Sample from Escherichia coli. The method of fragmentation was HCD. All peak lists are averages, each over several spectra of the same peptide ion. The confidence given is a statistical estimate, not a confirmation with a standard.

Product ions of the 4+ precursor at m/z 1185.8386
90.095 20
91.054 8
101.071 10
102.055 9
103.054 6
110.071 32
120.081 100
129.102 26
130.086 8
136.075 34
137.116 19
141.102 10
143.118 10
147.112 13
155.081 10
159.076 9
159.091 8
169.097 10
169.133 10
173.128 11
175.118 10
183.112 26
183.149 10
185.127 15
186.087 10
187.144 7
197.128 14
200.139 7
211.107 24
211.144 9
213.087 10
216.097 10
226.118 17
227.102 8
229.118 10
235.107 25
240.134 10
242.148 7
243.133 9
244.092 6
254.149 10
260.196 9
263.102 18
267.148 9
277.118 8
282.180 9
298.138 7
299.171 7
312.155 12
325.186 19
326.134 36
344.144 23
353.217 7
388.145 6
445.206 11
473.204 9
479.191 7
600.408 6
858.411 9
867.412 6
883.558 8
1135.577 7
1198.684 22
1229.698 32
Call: E[Glu->pyro-Glu]VDFFSIGTNDLTQYTLAVDRGNDM[Oxidation]ISHLYQPMSPSVLNLIK
Probability correct: 55%
Fragment ions: 101.071 (imm. Q) | 110.071 (imm. H) | 120.081 (imm. F) | 129.102 (y1-18) | 130.086 (y1-17) | 136.075 (imm. Y) | 147.112 (y1) | 183.112 (a2) | 187.144 (y3^2) | 211.107 (b2) | 260.196 (y2) | 298.138 (a3) | 326.134 (b3) | 388.145 (internal GTND) | 445.206 (a4) | 473.204 (b4) | 600.408 (y5) | 883.558 (y8) | 1198.684 (y11)